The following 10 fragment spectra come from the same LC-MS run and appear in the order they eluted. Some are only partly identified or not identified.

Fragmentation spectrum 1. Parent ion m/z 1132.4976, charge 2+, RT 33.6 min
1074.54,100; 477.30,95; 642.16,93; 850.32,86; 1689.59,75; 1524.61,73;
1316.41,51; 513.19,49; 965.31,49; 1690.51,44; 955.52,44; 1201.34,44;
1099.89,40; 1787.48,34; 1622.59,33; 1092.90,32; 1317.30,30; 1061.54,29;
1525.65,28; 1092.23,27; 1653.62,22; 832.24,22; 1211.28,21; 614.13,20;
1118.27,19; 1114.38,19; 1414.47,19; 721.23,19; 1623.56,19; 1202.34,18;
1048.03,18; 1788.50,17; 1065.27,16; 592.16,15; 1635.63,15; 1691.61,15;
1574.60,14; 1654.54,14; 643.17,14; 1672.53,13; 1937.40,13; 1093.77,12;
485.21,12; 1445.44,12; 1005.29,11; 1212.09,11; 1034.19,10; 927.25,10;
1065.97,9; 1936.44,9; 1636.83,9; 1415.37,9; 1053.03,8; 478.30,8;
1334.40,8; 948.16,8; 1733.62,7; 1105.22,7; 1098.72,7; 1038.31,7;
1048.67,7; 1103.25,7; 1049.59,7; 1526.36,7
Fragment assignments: 477.30: y2 | 642.16: b4 | 850.32: y5 | 1689.59: b13-H3PO4 | 1524.61: y11-H3PO4 | 1316.41: b10-H3PO4 | 513.19: b3 | 965.31: y6 | 1690.51: b13-H3PO4 isotope | 955.52: b7 | 1201.34: b9-H3PO4 | 1787.48: b13 | 1622.59: y11 | 1317.30: b10-H3PO4 isotope | 1653.62: y12-H3PO4 | 832.24: y5-H2O | 1211.28: y8-H3PO4 | 614.13: a4 | 1118.27: b8 | 1414.47: b10 | 721.23: y4 or b5-H2O | 1623.56: y11 isotope | 1202.34: b9-H3PO4 isotope | 1788.50: b13 isotope | 592.16: y3 | 1574.60: b12-H3PO4 | 643.17: b4 isotope | 1672.53: b12 | 485.21: a3 | 1445.44: b11-H3PO4 | 1212.09: y8-H3PO4 isotope | 1415.37: b10 isotope | 478.30: y2 isotope | 948.16: y6-NH3 | 1733.62: y12-H2O | 1048.67: y7-H3PO4 | 1526.36: b11-NH3
Potential peptides: {"(tmt)-PGEEPSEYT(ph)DEEDTK(tmt)": "99%"}
Modifications: a TMT 6/10/11-plex tag on the N-terminus, phosphorylation on T9 and a TMT 6/10/11-plex tag on K15
Error: -0.7 ppm
Share of listed intensity explained: 70%
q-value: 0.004

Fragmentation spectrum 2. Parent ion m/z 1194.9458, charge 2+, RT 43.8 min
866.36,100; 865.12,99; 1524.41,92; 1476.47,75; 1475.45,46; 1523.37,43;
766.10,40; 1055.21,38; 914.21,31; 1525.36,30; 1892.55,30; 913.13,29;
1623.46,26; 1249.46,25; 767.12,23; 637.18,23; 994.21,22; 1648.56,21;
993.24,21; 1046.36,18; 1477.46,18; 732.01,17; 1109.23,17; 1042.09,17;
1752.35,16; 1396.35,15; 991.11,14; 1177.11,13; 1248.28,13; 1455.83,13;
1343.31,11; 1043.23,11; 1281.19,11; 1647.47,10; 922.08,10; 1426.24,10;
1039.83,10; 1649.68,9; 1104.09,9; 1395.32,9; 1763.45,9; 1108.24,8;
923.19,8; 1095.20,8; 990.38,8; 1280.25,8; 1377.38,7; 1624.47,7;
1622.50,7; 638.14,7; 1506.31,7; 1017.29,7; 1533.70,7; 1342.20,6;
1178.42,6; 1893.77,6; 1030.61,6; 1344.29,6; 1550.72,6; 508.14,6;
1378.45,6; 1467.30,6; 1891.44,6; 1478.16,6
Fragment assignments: 865.12: b5 | 1524.41: y15-H3PO4 | 1475.45: b11 | 1523.37: y14 | 766.10: b4 | 1525.36: y15-H3PO4 isotope | 913.13: y8 | 767.12: b4 isotope | 637.18: b3 | 993.24: b7 | 1042.09: y9 | 1248.28: b10-H3PO4 | 1043.23: y9 isotope | 1647.47: b13 | 922.08: b6 | 1395.32: y12 | 1108.24: b8 | 1095.20: y10-H2O | 1280.25: y11 | 1377.38: b11-H3PO4 | 1622.50: y15 | 638.14: b3 isotope | 508.14: b2 | 1378.45: b11-H3PO4 isotope | 1891.44: b15
Potential peptides: {"(tmt)-DYEEVGADS(ph)AEGDDEGEEY via the M+1 peak": "99%"}
Modifications: a TMT 6/10/11-plex tag on the N-terminus and phosphorylation on S9
Share of listed intensity explained: 46%
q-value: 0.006

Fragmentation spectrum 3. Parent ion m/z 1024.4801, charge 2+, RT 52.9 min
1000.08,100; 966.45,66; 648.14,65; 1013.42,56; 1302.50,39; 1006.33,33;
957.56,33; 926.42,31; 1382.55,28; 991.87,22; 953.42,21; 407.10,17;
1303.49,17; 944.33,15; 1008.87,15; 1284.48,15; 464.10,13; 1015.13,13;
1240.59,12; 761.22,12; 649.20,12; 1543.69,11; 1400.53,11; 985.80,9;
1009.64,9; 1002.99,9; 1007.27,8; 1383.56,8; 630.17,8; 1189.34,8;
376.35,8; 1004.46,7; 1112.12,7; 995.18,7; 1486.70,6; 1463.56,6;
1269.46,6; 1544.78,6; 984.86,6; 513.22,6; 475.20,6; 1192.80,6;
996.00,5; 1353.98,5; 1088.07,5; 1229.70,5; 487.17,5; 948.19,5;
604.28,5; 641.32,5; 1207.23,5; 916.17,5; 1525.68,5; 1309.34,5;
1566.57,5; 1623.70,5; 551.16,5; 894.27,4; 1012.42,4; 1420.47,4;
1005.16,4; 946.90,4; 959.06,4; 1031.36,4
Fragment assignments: 648.14: y7 | 1302.50: b11-H3PO4 | 1006.33: y11 | 1382.55: b11-H2O | 407.10: y4 | 1303.49: b11-H3PO4 isotope | 944.33: b7-H3PO4 | 464.10: y5 | 1015.13: parent-H2O 2+ | 761.22: y8 | 649.20: y7 isotope | 1543.69: b14-H3PO4 | 1400.53: b11 | 1007.27: y11 isotope | 1383.56: b11-H2O isotope | 630.17: y7-H2O | 1189.34: b10-H3PO4 | 1486.70: b13-H3PO4 | 1269.46: b10-H2O | 1544.78: b14-H3PO4 isotope | 513.22: b3-H3PO4 | 641.32: b4-H3PO4 | 1309.34: y14 | 1566.57: b13-H2O | 1623.70: b14-H2O | 551.16: y6 | 1420.47: y15-NH3 | 1031.36: b8-H3PO4
Potential peptides: {"(tmt)-TLS(ph)QSSESGTLPSGPPGH": "45%", "(tmt)-T(ph)LSQSSESGTLPSGPPGH": "45%", "(tmt)-TLSQS(ph)SESGTLPSGPPGH": "5%"}
Too few site-determining ions to place the modification firmly.

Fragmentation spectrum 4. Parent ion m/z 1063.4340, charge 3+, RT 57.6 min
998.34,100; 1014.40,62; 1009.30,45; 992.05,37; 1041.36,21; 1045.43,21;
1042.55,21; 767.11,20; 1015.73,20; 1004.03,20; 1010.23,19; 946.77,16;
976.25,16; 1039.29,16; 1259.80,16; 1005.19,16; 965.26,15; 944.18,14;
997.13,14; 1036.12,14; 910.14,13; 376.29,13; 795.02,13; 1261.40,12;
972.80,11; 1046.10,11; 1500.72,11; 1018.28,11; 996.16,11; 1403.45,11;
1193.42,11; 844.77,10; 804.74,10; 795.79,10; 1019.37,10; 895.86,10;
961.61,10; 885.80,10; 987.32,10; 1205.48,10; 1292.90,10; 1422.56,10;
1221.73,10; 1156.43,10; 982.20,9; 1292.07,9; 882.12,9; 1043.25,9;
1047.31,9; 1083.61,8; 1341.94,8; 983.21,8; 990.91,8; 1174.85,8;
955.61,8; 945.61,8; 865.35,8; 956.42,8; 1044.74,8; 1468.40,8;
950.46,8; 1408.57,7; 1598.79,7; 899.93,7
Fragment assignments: 1014.40: a7 | 1009.30: y15 2+ | 376.29: y1 | 1500.72: b11 | 844.77: y12 2+ | 899.93: y13-H2O 2+
Potential peptides: {"(tmt)-DGS(ph)EQTDEEAEGPFS(ph)DDEM(ox)VTHK(tmt) via the M+1 peak": "10%", "(tmt)-DGS(ph)EQTDEEAEGPFSDDEM(ox)VT(ph)HK(tmt) via the M+1 peak": "10%", "(tmt)-DGSEQT(ph)DEEAEGPFS(ph)DDEM(ox)VTHK(tmt) via the M+1 peak": "5%"}
Too few site-determining ions to place the modification firmly.

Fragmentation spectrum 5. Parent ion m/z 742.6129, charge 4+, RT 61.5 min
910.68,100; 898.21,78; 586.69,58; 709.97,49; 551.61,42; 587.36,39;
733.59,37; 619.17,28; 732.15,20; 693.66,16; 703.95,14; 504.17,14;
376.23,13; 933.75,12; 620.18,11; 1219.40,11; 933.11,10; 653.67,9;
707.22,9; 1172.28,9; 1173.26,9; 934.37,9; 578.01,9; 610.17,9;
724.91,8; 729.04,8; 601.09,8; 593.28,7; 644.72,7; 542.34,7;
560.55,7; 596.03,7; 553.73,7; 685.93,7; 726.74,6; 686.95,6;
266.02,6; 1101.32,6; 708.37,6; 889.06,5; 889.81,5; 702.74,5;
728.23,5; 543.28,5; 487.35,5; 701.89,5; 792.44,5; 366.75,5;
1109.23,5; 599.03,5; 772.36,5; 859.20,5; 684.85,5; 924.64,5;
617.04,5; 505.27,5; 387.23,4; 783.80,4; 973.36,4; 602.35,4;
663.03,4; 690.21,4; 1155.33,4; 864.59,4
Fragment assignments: 898.21: y14 2+ | 586.69: b11 2+ | 587.36: b5 | 619.17: y3 | 732.15: y4 | 504.17: y2 | 376.23: y1 | 933.75: y15 2+ | 620.18: y3 isotope | 1172.28: b11 | 726.74: b14-H3PO4 2+ | 1101.32: b10 | 792.44: y12 2+ | 366.75: y4 2+ | 772.36: b7 | 859.20: b8 | 505.27: y2 isotope | 973.36: b9 | 1155.33: b11-NH3
Potential peptides: {"(tmt)-AAGSAQGSNQAPNS(ph)PSEGNSLLDQK(tmt) via the M+1 peak": "75%", "(tmt)-AAGSAQGSNQAPNSPSEGNS(ph)LLDQK(tmt) via the M+1 peak": "15%", "(tmt)-AAGSAQGSNQAPNSPS(ph)EGNSLLDQK(tmt) via the M+1 peak": "5%"}
Too few site-determining ions to place the modification firmly.

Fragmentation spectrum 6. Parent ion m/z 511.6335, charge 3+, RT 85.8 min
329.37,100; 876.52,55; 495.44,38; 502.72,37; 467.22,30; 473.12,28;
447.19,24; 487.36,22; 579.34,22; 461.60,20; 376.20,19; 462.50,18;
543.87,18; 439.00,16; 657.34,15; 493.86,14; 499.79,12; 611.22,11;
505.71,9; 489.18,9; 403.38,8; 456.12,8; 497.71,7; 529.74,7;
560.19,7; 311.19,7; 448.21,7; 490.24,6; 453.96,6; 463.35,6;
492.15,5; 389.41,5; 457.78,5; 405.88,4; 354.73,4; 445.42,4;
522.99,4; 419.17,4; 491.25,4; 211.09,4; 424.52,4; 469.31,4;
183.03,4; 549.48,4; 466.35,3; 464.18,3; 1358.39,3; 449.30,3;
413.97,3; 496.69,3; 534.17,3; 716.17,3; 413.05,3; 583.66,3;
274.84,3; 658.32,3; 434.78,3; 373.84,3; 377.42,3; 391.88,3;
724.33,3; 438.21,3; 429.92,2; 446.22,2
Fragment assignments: 329.37: y4 2+ | 876.52: b6 | 447.19: y2 | 487.36: b7 2+ | 579.34: b9 2+ | 461.60: y7 2+ | 376.20: y1 | 543.87: b8 2+ | 439.00: b6 2+ | 657.34: y4 | 611.22: b3 | 505.71: parent-H2O 3+ | 448.21: y2 isotope | 658.32: y4 isotope | 438.21: b7-H3PO4 2+
Potential peptides: {"(tmt)-S(ph)TIPPAPLAK(tmt)": "50%", "(tmt)-ST(ph)IPPAPLAK(tmt)": "50%"}
Too few site-determining ions to place the modification firmly.

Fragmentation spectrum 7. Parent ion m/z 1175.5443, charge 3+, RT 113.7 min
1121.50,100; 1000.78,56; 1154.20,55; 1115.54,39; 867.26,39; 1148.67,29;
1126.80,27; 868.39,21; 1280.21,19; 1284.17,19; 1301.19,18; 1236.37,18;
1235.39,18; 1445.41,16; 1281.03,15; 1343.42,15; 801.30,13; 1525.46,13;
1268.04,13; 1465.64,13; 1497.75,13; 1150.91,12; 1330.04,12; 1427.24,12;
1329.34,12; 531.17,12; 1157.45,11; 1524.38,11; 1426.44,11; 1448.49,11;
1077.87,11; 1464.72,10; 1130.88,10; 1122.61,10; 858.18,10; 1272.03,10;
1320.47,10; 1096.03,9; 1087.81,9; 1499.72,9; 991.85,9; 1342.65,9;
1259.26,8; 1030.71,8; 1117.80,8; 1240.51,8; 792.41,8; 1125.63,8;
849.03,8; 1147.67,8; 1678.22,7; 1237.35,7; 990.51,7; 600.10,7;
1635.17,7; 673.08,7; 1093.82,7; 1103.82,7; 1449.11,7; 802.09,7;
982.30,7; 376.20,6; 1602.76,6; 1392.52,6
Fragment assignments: 1000.78: y17 2+ | 867.26: y6 | 868.39: y6 isotope | 1280.21: b21-H3PO4 2+ | 801.30: y13 2+ | 1268.04: y22 2+ | 1427.24: b10-H3PO4 isotope | 1329.34: b21 2+ | 531.17: b2 | 1524.38: b10 | 1426.44: b10-H3PO4 | 1448.49: y25-H3PO4 2+ or b24-H2O 2+ | 1464.72: y12 | 858.18: y14 2+ | 1272.03: b20 2+ | 1096.03: b17-H3PO4 2+ | 1030.71: b15 2+ | 1240.51: b8-H3PO4 | 792.41: y5-H2O or y13-H2O 2+ | 849.03: y14-H2O 2+ | 990.51: b5 | 1093.82: y19 2+ | 982.30: y7 | 376.20: y1
Potential peptides: {"(tmt)-WDS(ph)YENM(ox)SADGEVLHTQGPVDGSLYAK(tmt) via the M+1 peak": "80%", "(tmt)-WDSYENM(ox)S(ph)ADGEVLHTQGPVDGSLYAK(tmt) via the M+1 peak": "5%"}
Too few site-determining ions to place the modification firmly.

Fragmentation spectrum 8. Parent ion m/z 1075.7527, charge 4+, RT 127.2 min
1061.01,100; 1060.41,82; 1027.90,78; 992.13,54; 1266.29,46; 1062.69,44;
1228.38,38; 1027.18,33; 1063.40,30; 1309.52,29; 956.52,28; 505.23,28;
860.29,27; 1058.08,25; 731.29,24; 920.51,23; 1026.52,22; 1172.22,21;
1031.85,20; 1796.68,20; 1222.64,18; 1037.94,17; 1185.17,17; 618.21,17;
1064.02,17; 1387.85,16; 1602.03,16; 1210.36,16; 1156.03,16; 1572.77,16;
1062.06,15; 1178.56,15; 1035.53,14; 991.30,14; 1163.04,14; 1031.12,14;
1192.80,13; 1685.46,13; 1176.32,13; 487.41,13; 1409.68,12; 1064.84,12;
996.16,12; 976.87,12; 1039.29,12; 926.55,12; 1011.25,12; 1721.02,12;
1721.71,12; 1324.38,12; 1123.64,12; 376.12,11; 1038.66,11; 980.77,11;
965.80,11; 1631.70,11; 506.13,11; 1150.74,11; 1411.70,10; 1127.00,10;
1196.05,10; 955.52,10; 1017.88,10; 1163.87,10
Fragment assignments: 1062.69: b17 2+ | 1027.18: b16 2+ | 505.23: y2 | 860.29: y5 | 731.29: y4 | 920.51: b13 2+ | 618.21: y3 | 991.30: b15 2+ | 1163.04: b19 2+ | 376.12: y1 | 506.13: y2 isotope
Potential peptides: {"(tmt)-RPQFS(ph)PIESC(cam)QAEAAAASNGTGDEEDDGPAAELLEK(tmt) via the M+1 peak": "40%", "(tmt)-RPQFSPIES(ph)C(cam)QAEAAAASNGTGDEEDDGPAAELLEK(tmt) via the M+1 peak": "30%", "(tmt)-RPQFS(ph)PIESC(cam)QAEAAAASN(deam)GTGDEEDDGPAAELLEK(tmt)": "10%"}

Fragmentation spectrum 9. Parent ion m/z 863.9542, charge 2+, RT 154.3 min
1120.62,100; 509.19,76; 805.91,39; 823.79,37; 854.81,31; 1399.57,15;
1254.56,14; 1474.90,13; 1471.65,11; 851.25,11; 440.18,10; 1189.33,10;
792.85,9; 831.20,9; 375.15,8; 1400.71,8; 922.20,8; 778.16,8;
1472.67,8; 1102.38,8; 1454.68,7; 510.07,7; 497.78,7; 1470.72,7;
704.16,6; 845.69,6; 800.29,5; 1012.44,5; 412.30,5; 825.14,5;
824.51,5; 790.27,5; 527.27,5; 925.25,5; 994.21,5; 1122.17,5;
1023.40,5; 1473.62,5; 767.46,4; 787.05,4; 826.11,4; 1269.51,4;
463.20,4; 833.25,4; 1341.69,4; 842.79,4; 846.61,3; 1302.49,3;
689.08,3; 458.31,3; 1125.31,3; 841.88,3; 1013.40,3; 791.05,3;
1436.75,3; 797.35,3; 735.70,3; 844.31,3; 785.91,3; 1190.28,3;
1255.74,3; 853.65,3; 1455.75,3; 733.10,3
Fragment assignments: 1120.62: y10 | 509.19: b3-H3PO4 | 854.81: parent-H2O 2+ | 1254.56: b10-H3PO4 | 851.25: y7 | 440.18: b2 | 1189.33: y11-H3PO4 | 375.15: y3 | 778.16: b6-H3PO4 | 1102.38: y10-H2O | 1454.68: b12-H3PO4 | 510.07: b3-H3PO4 isotope | 1012.44: b8-H3PO4 | 412.30: a2 | 925.25: b7-H3PO4 | 1269.51: y11-H2O | 833.25: y7-H2O | 1341.69: b11-H3PO4 | 1302.49: y12-H3PO4 | 1125.31: b9-H3PO4 | 1013.40: b8-H3PO4 isotope | 1190.28: y11-H3PO4 isotope | 1255.74: b10-H3PO4 isotope | 1455.75: b12-H3PO4 isotope
Potential peptides: {"(tmt)-PLS(ph)PTAFSLESLR": "95%"}
Modifications: a TMT 6/10/11-plex tag on the N-terminus and phosphorylation on S3
Error: +1.9 ppm
Share of listed intensity explained: 54%
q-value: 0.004

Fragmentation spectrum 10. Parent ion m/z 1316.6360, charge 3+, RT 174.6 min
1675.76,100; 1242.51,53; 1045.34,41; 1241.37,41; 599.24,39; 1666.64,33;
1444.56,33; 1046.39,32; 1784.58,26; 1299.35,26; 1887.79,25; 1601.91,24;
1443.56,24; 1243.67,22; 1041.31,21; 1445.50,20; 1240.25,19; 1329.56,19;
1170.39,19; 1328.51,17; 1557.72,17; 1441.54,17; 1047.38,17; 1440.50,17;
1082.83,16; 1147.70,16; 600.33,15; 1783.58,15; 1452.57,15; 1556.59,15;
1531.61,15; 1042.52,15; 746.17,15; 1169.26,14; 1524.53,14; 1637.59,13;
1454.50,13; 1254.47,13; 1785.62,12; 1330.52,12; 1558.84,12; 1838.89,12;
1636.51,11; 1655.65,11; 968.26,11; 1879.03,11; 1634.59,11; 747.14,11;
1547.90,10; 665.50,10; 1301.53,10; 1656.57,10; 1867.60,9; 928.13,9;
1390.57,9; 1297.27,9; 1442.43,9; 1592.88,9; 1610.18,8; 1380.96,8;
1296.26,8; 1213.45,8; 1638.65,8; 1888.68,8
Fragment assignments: 1045.34: y9 | 1241.37: y11 | 599.24: y5 | 1444.56: y28-H2O 2+ | 1046.39: y9 isotope | 1443.56: y13 | 1041.31: b7 | 1240.25: b10 | 1328.51: y12 | 1441.54: b12 isotope | 1440.50: b12 | 1082.83: y20 2+ | 600.33: y5 isotope | 1783.58: b15 | 1556.59: y14 or b14-H3PO4 | 746.17: y6 | 1169.26: b9 | 1254.47: y23 2+ | 1636.51: b14-H2O | 968.26: y18 2+ | 928.13: b6 | 1213.45: b11-H3PO4
Potential peptides: {"(tmt)-ADSS(ph)EELGAAAETLETQSGSFLDSPVGNQFPTLIR via the M+1 peak": "35%", "(tmt)-ADS(ph)SEELGAAAETLETQSGSFLDSPVGNQFPTLIR via the M+1 peak": "30%", "(tmt)-ADS(ph)SEELGAAAETLETQSGSFLDSPVGN(deam)QFPTLIR": "10%", "(tmt)-ADS(ph)SEELGAAAETLETQSGSFLDSPVGNQ(deam)FPTLIR": "5%"}

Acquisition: The sample is from Mus musculus. The study asks which genetic factors drive protein phosphorylation across genetically diverse mice. Heart, kidney and liver from one male and one female mouse of each of 58 Collaborative Cross strains were profiled for proteins, phosphopeptides and transcripts. Phosphorylation QTL were mapped and mediation analysis identified kinases and other regulators. Each run is a TMT multiplex of many mice. Digestion enzyme: trypsin. Acquired with CID fragmentation. Fragment masses are of low resolution, good to about 0.5 m/z.